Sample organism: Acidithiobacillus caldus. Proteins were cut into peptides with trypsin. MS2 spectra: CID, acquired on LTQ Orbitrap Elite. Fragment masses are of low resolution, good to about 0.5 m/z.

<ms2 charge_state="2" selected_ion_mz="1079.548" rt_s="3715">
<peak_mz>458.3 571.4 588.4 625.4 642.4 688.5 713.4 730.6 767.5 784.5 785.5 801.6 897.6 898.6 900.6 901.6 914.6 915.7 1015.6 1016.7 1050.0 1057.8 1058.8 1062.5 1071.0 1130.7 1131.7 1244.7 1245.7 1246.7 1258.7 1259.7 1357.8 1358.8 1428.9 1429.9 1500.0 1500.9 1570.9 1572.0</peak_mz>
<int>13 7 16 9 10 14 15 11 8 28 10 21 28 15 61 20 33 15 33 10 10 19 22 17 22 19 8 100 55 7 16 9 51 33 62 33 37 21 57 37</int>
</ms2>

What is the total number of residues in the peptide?
Residues: 20.

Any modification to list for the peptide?
No, there is none to report.

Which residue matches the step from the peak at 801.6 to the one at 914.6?
The residue matching the gap of 113.0 is leucine or isoleucine (L/I), residue mass 113.1.

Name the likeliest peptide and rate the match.
FINNVAAAINDDPDTEGLLR [secure]

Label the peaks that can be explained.
y4 (458.3); y6 (688.5); y8 (900.6); y9 (1015.6); y10 (1130.7); y11 (1244.7); y12 (1357.8); y13 (1428.9); y14 (1500.0); y15 (1570.9); b5 (588.4); b7 (730.6); b8 (801.6); b9 (914.6); b12 (1258.7); b5-NH3 (571.4); b6-NH3 (642.4); b7-NH3 (713.4); b8-NH3 (784.5); b9-NH3 (897.6); prec-H2O^2 (1071.0); b9-NH3 iso1 (898.6); y8 iso1 (901.6); b9 iso1 (915.7); y9 iso1 (1016.7); y10 iso1 (1131.7); y11 iso1 (1245.7); b12 iso1 (1259.7); y12 iso1 (1358.8); y13 iso1 (1429.9); y14 iso1 (1500.9); y15 iso1 (1572.0)

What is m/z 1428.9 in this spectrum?
m/z 1428.9: y13, the last 13 residues (AINDDPDTEGLLR), charge 1+.

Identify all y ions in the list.
y4, y6, y8, y9, y10, y11, y12, y13, y14 and y15.